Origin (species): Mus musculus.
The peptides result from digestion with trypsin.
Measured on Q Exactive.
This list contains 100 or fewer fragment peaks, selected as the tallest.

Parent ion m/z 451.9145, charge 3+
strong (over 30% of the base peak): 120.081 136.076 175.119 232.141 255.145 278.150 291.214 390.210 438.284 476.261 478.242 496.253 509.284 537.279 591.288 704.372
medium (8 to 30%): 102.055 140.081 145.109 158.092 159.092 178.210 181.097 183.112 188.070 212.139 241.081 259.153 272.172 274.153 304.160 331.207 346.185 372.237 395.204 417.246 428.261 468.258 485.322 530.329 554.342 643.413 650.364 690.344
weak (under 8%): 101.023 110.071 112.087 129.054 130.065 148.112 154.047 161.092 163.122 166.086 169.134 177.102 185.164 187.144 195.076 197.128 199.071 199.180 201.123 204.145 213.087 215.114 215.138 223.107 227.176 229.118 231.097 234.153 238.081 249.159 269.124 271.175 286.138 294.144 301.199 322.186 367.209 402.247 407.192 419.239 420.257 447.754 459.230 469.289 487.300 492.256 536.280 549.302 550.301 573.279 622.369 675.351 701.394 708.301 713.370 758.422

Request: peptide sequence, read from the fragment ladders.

Precursor neutral mass is 1352.722 Da (m/z 451.9145, charge state 3+).

In the y series, reading runs from the C-terminus and begins at water plus a proton (19.018):
y1 175.119: +156.101 = R
y2 272.172: +97.053 = P
y3 419.239: +147.067 = F
y4 476.261: +57.022 = G
y5 591.288: +115.027 = D
y6 704.372: +113.084 = L/I
Last y -> MH+ (whole peptide): 649.36 = an unassigned stretch

Here is the b series, read from the N-terminus and starting from a proton (1.007):
b1 232.141: +231.134 = S with the terminal +144.10
b3 390.210: +158.069 = a mass that would fit A + S, or G + T
b4 537.279: +147.069 = F
b5 650.364: +113.085 = L/I

These singly charged ions give only part of the sequence: (itraq4)-S[158.069]FLLDGFPR. L = Leu or Ile.

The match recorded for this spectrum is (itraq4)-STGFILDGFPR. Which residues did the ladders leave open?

158.069 Da is TG, whose residues add up to 158.069.
Whole peptide: calculated 1352.721 Da, measured 1352.722.

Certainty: confident
Fragment matches: b4 537.279; y4 476.261; a4 509.284; y1 175.119; y5 591.288; imm. F 120.081; y2-17 255.145; b3 390.210; b1 232.141; y6 704.372; tag ion 145.109; y2 272.172; b5 650.364; y1-17 158.092; a1 204.145; a5 622.369; y3 419.239; y5-18 573.279; y4-17 459.230; imm. R-17 112.087; LDG internal 286.138